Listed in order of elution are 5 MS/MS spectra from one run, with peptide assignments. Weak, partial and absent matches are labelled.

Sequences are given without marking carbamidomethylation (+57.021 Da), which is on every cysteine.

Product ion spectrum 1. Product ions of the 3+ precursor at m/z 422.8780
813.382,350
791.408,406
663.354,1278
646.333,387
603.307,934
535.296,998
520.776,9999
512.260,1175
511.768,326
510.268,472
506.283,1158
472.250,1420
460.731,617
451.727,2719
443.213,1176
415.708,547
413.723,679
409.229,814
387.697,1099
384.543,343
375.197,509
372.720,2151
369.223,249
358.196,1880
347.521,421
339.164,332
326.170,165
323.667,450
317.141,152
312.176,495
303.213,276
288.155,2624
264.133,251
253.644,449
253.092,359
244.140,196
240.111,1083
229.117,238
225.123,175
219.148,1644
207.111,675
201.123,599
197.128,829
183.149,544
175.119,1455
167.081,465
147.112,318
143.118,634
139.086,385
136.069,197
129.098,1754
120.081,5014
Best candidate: no reliable match
Measured neutral mass: 1265.612 Da

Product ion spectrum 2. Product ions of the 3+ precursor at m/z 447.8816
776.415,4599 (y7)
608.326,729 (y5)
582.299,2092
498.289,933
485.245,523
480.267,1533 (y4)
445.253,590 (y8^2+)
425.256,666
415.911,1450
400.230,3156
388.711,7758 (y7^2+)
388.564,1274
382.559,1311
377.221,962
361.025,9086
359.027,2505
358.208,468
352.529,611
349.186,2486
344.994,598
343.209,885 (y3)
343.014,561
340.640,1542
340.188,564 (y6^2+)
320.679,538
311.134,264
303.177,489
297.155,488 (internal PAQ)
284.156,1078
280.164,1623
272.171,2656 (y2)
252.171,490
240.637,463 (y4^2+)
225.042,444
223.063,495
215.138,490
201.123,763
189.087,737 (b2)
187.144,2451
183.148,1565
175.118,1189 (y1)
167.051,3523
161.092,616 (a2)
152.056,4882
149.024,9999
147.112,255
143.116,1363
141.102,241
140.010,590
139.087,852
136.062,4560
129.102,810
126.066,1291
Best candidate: TSS[Phospho]PIPAQHAPR
Reliability: fairly confident, 85%
Lower-ranked matches: TS[Phospho]SPIPAQHAPR - doubtful, 10%
Chemical formula: C54H89N18O20P
Precursor mass error: -0.6 ppm
Bond coverage: 9 of 11
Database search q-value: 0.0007
Measured neutral mass: 1340.623 Da

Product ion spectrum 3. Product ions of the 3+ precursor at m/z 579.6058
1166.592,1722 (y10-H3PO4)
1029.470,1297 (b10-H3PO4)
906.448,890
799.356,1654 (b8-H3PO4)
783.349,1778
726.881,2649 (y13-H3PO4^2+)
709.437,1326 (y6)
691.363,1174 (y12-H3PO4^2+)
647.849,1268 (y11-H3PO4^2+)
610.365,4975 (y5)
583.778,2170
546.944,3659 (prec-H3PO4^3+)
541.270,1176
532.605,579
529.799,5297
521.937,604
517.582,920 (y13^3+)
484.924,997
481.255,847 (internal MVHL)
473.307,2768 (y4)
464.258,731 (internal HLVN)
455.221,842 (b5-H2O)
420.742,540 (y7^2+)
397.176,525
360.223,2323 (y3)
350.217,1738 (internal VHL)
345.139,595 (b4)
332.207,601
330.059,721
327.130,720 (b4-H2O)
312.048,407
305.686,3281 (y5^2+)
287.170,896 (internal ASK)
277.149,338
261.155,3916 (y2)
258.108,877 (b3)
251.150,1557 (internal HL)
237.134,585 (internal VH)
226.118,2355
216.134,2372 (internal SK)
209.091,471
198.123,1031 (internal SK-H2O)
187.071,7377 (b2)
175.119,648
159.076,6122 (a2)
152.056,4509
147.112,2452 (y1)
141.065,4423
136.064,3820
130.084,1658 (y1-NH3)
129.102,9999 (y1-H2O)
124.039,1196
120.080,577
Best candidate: GEASKS[Phospho]QEMVHLVNK
Reliability: fairly confident, 95%
Lower-ranked matches: none found
Chemical formula: C69H118N21O27PS
Precursor mass error: -0.5 ppm
Bond coverage: 10 of 14
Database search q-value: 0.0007
Measured neutral mass: 1735.796 Da
Termini: one end was not made by the enzyme

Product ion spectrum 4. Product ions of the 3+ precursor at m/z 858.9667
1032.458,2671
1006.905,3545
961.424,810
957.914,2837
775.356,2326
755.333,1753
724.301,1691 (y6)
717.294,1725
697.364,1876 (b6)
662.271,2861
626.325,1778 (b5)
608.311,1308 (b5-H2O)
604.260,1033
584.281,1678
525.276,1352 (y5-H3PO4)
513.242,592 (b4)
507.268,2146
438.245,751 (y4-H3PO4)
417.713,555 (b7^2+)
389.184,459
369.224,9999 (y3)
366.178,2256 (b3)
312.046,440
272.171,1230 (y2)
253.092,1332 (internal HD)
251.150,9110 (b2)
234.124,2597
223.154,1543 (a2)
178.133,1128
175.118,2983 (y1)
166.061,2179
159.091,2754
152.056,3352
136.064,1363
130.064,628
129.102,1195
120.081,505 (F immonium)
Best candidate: LHDFLAHS[Phospho]S[Phospho]EES[Phospho]EETSS[Phospho]PPR
Reliability: leaning, 80%
Lower-ranked matches: LHDFLAHS[Phospho]SEES[Phospho]EET[Phospho]SS[Phospho]PPR - doubtful, 5%; LHDFLAHSS[Phospho]EES[Phospho]EET[Phospho]SS[Phospho]PPR - doubtful, 5%
Measured neutral mass: 2573.878 Da

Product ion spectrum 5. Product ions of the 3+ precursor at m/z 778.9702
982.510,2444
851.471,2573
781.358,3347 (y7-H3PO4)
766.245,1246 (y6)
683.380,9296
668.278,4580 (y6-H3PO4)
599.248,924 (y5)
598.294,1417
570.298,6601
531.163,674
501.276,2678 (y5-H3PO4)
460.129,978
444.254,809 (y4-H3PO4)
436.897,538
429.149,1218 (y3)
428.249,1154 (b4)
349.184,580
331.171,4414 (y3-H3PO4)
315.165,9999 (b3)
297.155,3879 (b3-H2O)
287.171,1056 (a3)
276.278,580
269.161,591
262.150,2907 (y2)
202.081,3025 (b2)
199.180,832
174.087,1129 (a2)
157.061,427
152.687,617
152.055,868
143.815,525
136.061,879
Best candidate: NSLLAGGDDDTMS[Phospho]VIS[Phospho]GIS[Phospho]SR
Reliability: leaning, 65%
Lower-ranked matches: NSLLAGGDDDT[Phospho]MSVIS[Phospho]GIS[Phospho]SR - doubtful, 10%; NSLLAGGDDDTMS[Phospho]VIS[Phospho]GISS[Phospho]R - doubtful, 10%
Measured neutral mass: 2333.889 Da

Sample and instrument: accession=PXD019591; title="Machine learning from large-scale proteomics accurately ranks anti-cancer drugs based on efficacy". Sample from Homo sapiens. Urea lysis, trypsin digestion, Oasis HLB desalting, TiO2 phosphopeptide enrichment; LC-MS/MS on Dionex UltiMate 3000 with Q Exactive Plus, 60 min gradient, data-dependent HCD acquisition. Experimental condition: material: cancer cell line. The proteins were cleaved with trypsin. The spectra were recorded on Q Exactive Plus.